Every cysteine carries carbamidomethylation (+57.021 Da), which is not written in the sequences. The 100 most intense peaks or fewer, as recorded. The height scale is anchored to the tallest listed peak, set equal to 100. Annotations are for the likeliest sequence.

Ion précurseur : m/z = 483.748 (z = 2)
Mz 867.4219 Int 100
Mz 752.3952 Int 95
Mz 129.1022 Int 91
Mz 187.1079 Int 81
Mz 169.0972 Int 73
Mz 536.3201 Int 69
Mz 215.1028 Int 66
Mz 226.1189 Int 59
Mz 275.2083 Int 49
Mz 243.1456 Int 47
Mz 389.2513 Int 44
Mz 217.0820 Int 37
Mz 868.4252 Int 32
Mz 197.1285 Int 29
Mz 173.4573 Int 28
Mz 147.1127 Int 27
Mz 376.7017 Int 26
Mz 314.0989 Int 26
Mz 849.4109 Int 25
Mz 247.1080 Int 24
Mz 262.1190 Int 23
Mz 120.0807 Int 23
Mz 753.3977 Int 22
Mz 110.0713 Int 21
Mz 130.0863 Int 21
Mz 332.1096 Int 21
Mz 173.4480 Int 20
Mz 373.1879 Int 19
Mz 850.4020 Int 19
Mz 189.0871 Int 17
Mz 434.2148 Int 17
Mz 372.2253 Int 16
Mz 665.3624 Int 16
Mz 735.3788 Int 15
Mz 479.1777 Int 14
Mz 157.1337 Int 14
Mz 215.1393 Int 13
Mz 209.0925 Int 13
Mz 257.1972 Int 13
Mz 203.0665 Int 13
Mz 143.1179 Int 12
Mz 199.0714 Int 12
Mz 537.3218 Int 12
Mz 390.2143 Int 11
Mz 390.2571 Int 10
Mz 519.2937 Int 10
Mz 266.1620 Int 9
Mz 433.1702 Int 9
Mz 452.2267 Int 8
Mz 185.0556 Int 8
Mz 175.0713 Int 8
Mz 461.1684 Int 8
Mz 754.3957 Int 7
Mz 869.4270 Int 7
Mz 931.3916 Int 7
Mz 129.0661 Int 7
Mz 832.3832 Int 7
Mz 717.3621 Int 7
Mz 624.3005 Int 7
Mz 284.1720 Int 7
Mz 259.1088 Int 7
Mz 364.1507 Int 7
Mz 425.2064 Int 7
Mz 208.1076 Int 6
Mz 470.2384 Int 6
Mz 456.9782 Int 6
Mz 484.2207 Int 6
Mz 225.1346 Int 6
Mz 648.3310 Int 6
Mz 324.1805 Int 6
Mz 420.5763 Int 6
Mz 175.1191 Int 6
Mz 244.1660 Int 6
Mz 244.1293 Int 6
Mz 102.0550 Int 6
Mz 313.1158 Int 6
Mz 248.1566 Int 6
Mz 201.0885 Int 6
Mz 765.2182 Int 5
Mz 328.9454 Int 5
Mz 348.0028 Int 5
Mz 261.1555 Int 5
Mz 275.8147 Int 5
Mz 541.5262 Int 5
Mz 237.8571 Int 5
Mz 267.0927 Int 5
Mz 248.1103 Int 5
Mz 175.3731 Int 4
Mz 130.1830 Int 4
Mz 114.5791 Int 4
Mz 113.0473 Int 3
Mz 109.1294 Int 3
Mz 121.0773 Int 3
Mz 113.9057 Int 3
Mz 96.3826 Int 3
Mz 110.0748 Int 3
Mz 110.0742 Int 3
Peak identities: 102.06 (imm(E)) | 120.08 (imm(F)) | 129.10 (y1-H2O+) | 130.09 (y1-NH3+) | 147.11 (y1+) | 175.07 (int(DS-CO)) | 185.06 (int(DS-H2O)) | 187.11 (a2+) | 189.09 (int(SE-CO)) | 199.07 (int(SE-H2O)) | 203.07 (int(DS)) | 215.10 (b2+) | 217.08 (int(SE)) | 243.15 (int(NK)) | 257.20 (y2-H2O+) | 262.12 (int(FN)) | 275.21 (y2+) | 314.10 (int(DSE-H2O)) | 324.18 (y5-H2O++) | 332.11 (int(DSE)) | 364.15 (int(SEF)) | 372.23 (y3-NH3+) | 376.70 (y6++) | 389.25 (y3+) | 390.21 (int(FNK)) | 390.26 (y3+ 13C) | 425.21 (y7-H2O++) | 434.21 (y7++) | 479.18 (int(DSEF)) | 519.29 (y4-NH3+) | 536.32 (y4+) | 537.32 (y4+ 13C) | 648.33 (y5-NH3+) | 665.36 (y5+) | 752.40 (y6+) | 753.40 (y6+ 13C) | 754.40 (y6+ 13C2) | 849.41 (y7-H2O+) | 850.40 (y7-NH3+) | 867.42 (y7+) | 868.43 (y7+ 13C) | 869.43 (y7+ 13C2)
Possible peptides:
1. VDSEFNKK (0.99)
PTMs: none; Elemental formula: C42H67N11O15; Calculated mass: 965.4818 Da; Matched intensity: 67%; Backbone bonds with an ion: 7 of 7; Precursor neutral mass: 965.481 Da

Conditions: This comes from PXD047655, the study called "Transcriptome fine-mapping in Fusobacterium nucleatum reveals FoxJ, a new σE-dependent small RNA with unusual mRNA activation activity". Sampled organism(s): Fusobacterium nucleatum subsp. nucleatum ATCC 23726. Sample conditions: strain: ATCC 23726; material: cells; genome: NZ_CP028109.1. Digestion: trypsin. Note that the data were acquired on Orbitrap Fusion with HCD fragmentation.